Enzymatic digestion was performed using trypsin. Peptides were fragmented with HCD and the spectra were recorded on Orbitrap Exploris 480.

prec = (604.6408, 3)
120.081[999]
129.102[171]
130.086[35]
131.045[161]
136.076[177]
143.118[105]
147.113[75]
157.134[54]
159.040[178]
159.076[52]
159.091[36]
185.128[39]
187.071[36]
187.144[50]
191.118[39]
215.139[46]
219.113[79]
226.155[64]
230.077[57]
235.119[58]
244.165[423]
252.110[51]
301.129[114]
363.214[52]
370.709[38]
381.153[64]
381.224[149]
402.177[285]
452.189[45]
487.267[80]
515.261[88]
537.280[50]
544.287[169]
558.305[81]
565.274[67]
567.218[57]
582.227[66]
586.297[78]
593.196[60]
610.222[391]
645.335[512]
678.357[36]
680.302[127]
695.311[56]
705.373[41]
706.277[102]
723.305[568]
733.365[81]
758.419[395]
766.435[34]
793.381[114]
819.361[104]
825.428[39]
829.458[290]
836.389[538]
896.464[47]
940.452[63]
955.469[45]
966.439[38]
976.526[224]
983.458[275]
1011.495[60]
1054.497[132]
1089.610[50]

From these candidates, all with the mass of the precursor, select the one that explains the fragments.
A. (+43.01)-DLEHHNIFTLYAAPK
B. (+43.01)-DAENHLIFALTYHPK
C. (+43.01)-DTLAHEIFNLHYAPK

The answer is B.

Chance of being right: 90%
Fragment assignments: 147.113 is y1; 244.165 is y2; 381.224 is y3; 191.118 is y3++; 544.287 is y4; 645.335 is y5; 758.419 is y6; 829.458 is y7; 976.526 is y8; 1089.610 is y9; 159.040 is b1; 230.077 is b2; 610.222 is b5; 723.305 is b6; 836.389 is b7; 983.458 is b8; 1054.497 is b9; 129.102 is y1-H2O; 130.086 is y1-NH3; 226.155 is y2-H2O; 363.214 is y3-H2O; 370.709 is y6-H2O++; 593.196 is b5-NH3; 706.277 is b6-NH3; 819.361 is b7-NH3; 966.439 is b8-NH3; 131.045 is a1; 582.227 is a5; 695.311 is a6; 955.469 is a8; 157.134 is int. AL-CO; 185.128 is int. AL; 187.144 is int. LT-CO; 215.139 is int. LT; 219.113 is int. FA; 235.119 is int. HP; 252.110 is int. NH; 301.129 is int. YH; 381.153 is int. ENH; 402.177 is int. TYH; 452.189 is int. AENH; 515.261 is int. LTYH; 120.081 is imm F; 136.076 is imm Y